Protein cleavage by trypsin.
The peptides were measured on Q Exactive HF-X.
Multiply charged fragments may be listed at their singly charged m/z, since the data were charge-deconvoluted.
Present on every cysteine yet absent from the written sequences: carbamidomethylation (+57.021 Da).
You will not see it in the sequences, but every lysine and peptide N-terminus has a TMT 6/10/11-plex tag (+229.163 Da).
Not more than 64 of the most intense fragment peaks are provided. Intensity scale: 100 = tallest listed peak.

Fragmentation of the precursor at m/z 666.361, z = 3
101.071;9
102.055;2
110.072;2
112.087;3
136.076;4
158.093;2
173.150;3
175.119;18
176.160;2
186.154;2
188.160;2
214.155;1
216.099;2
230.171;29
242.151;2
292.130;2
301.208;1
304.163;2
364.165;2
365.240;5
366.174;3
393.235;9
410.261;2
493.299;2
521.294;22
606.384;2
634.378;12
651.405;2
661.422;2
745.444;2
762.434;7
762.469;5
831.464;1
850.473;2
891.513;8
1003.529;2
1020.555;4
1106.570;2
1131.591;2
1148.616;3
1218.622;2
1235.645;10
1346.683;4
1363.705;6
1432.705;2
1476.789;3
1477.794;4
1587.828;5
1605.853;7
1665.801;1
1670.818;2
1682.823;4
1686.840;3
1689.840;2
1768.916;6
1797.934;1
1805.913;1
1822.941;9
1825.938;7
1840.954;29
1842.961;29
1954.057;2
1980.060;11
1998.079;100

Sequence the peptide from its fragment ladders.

Precursor record: m/z 666.361 | charge 3+ | neutral mass 1996.061 Da.

Stepping through the y ions from the C-terminus, beginning from water plus a proton (19.018):
y1 175.119: +156.101 = R
y2 304.163: +129.044 = E
y3 661.422: +357.259 = K(+229.16)
y4 762.469: +101.047 = T
y5 891.513: +129.044 = E
y6 1020.555: +129.042 = E
y7 1148.616: +128.061 = Q
y8 1235.645: +87.029 = S
y9 1363.705: +128.060 = Q
y10 1476.789: +113.084 = L/I
Between the last y ion and the whole peptide (MH+): 520.28 = a gap that fits Q + Y, after taking off the terminal +229.16 (order open)

Starting from a proton (1.007), the b series reads from the N-terminus:
b1 393.235: +392.228 = Y with the terminal +229.16
b2 521.294: +128.059 = Q
b3 634.378: +113.084 = L/I
b4 762.434: +128.056 = Q
b? 1106.570: +344.136 = a stretch of undetermined residues

YQLQSQEETKER, calculated mass 1996.063 Da, is the peptide that was matched. The ladders do not distinguish L from I.

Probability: 0.99
Peak labels:
175.119  y1
304.163  y2
661.422  y3
762.469  y4
891.513  y5
1020.555  y6
1148.616  y7
1235.645  y8
1363.705  y9
1476.789  y10
393.235  b1
521.294  b2
634.378  b3
762.434  b4
1106.570  b7
158.093  y1-NH3
745.444  y4-NH3
1003.529  y6-NH3
1131.591  y7-NH3
1218.622  y8-NH3
1346.683  y9-NH3
1587.828  y11-NH3
831.464  b5-H2O
365.240  a1
493.299  a2
606.384  a3
101.071  Q immonium
102.055  E immonium
112.087  R-NH3 immonium
136.076  Y immonium
230.171  intact tag
1477.794  y10+i